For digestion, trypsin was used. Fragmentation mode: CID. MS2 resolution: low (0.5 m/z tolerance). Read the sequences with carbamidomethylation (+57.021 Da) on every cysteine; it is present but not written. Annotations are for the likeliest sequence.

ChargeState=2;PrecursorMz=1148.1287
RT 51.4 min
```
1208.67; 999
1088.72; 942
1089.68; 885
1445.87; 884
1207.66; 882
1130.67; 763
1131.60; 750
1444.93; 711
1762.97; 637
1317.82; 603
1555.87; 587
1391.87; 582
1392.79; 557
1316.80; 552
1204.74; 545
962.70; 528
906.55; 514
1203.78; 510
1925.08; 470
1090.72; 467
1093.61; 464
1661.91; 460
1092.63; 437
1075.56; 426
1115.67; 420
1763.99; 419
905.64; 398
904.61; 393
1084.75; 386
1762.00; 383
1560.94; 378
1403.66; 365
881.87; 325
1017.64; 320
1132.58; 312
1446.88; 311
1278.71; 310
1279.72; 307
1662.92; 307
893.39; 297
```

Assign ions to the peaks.
m/z 904.61: y7
m/z 1017.64: y8
m/z 1088.72: y9
m/z 1203.78: y10
m/z 1316.80: y11
m/z 1444.93: y12
m/z 1762.00: y15
m/z 1092.63: b10
m/z 1207.66: b11
m/z 1278.71: b12
m/z 1391.87: b13
m/z 1279.72: b12 isotope
m/z 1392.79: b13 isotope

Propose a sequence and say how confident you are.
VSYAITTDKLDALYQQLKPK - 0.99

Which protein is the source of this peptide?
Dihydrolipoamide acetyltransferase component of pyruvate dehydrogenase complex (CHLRE_03g158900v5, A0A2K3DW88), residues 298 to 317.

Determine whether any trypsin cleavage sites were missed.
n = 1; after K9.